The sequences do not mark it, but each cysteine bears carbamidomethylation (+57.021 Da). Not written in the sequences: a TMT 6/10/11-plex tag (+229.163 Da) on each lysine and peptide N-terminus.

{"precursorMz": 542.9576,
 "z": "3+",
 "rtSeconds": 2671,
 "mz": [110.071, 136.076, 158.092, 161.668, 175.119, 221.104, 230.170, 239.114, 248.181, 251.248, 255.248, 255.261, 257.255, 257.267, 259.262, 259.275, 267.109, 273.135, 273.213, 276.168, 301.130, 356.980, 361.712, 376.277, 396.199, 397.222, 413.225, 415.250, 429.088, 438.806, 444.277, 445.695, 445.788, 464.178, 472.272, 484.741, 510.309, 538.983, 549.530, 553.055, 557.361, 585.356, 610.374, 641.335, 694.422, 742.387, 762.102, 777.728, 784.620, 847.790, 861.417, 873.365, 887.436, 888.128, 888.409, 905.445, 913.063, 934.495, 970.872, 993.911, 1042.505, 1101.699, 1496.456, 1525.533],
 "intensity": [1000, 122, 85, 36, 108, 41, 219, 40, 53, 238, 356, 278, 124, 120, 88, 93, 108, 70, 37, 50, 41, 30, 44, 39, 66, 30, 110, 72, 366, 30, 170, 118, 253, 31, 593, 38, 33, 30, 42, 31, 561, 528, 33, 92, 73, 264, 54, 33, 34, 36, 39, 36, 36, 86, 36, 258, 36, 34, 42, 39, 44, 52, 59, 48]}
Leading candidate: AGGGIHYTVEHTR (prob. 99%)
Modifications: only the fixed ones | Monoisotopic mass: 1625.8477 Da | Protein match: Probable imidazolonepropionase (A0A3Q2FY18) | Protein positions: 115-127 | Protein's organism: Cyprinodon variegatus | Neutral mass: 1625.851 Da | Residues the ladder does not order: A1-G3, V9-E10
Peak assignments: Imm-H = 110.071, Imm-Y = 136.076, y1-NH3 = 158.092, y1 = 175.119, internal HT-H2O = 221.104, whole tag = 230.170, internal HT = 239.114, internal EH = 267.109, internal HY-CO = 273.135, a1 = 273.213, y2 = 276.168, internal HY = 301.130, b6 2+ = 361.712, y3-NH3 = 396.199, y3 = 413.225, b3 = 415.250, a4 = 444.277, b4 = 472.272, a5 = 557.361, b5 = 585.356, y5 = 641.335, y6 = 742.387, y7-H2O = 887.436, y7-NH3 = 888.409, y7 = 905.445, y8 = 1042.505

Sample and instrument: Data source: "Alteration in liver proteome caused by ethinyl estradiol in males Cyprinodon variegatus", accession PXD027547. The sample derives from Cyprinodon variegatus. Conditions of this sample: run type: fraction series; material: liver; sex: male; TMT mix: 5 ethinyl estradiol 100 ng/L pools and 5 solvent control (DMSO) pools; time: 7 days exposure. Digestion of the proteins employed trypsin. Acquisition was done on LTQ Orbitrap Elite.